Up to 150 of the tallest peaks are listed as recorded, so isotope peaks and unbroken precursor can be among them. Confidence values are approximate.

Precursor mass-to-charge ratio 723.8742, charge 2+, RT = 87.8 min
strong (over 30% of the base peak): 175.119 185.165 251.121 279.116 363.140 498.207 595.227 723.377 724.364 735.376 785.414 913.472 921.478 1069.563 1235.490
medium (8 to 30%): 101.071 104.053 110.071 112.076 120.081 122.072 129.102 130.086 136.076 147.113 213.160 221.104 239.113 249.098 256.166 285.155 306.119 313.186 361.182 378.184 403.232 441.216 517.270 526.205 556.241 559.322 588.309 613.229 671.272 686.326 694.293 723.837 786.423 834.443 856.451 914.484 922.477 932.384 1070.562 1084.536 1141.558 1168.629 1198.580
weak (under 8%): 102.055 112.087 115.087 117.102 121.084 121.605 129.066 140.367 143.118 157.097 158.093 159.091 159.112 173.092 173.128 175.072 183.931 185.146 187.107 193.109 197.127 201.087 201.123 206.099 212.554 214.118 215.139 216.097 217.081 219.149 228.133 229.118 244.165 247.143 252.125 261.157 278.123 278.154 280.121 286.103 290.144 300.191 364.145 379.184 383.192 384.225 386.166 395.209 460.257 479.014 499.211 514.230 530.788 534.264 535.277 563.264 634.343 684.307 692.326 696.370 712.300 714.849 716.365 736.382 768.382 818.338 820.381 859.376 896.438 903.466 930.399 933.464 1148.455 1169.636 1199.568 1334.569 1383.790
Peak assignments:
175.119,y1+
290.144,y2+
403.232,y3+
559.322,y5+
785.414,y7+
856.451,y8+
913.472,y9+
1069.563,y10+
1168.629,y11+
279.116,b2+
378.184,b3+
158.093,y1-NH3+
768.382,y7-NH3+
896.438,y9-NH3+
251.121,a2+
285.155,internal-K(+27.99)GA
313.186,internal-VK(+27.99)G
383.192,internal-PEGV
384.225,internal-VK(+27.99)GA
460.257,internal-FVK(+27.99)G
102.055,E immonium
104.053,M immonium
112.087,R-NH3 immonium
120.081,F immonium
121.084,F immonium isotope
252.125,a2+ isotope
280.121,b2+ isotope
379.184,b3+ isotope
786.423,y7+ isotope
1070.562,y10+ isotope
1169.636,y11+ isotope
ID: MFVK(+27.99)GAPEGVIDR
Est. probability: 90%
PTMs: formylation on K4
Molecular formula: C64H103N17O19S
Calculated mass: 1445.7337 Da
Precursor error: +0.1 ppm
Share of listed intensity explained: 34%
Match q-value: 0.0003
Measured neutral mass: 1445.734 Da

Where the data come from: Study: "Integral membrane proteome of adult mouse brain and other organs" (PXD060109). Material from Mus musculus was analysed. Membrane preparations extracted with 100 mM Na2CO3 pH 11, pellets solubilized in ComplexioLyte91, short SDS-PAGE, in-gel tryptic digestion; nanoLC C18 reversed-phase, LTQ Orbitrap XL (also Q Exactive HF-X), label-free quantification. The proteins were cleaved with trypsin.